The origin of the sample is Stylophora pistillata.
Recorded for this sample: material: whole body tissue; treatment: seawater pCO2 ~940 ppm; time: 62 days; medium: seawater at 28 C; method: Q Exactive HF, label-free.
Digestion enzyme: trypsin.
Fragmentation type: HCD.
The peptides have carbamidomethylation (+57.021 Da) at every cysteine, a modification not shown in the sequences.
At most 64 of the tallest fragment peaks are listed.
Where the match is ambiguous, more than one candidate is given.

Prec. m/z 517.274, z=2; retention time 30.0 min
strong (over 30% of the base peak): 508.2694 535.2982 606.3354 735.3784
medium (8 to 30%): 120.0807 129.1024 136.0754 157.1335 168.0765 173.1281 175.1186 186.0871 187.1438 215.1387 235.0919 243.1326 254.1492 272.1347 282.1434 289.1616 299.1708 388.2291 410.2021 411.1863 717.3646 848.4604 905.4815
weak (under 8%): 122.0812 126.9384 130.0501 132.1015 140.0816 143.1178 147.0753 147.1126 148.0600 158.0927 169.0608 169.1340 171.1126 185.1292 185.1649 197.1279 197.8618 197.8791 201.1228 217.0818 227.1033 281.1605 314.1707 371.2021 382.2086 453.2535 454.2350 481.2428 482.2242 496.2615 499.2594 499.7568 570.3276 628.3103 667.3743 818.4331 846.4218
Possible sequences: {"QGLEAFVNR": 0.99}
PTMs: none
Formula: C45H72N14O14
Calculated monoisotopic mass: 1032.5352 Da
Bonds covered: 8 of 8
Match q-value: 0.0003
Source protein: Sorting nexin-3 (SNX12, A0A2B4S2Z1)
Organism: Stylophora pistillata
Neutral mass: 1032.533 Da
Fragment matches:
508.27  precursor-H2O 2+
606.34  y5
735.38  y6
535.30  y4
848.46  y7
168.08  b2-H2O
388.23  y3
282.14  b3-NH3
905.48  y8
120.08  immonium F
175.12  y1
289.16  y2
411.19  b4-NH3
186.09  b2
717.36  y6-H2O
299.17  b3
243.13  int(LE)
410.20  b4-H2O
215.14  int(LE-CO)
272.13  y2-NH3
314.17  int(LEA)
281.16  b3-H2O
482.22  b5-NH3
158.09  a2
143.12  int(GL-CO)
628.31  b6-H2O
169.06  b2-NH3
371.20  y3-NH3
171.11  int(GL)
481.24  b5-H2O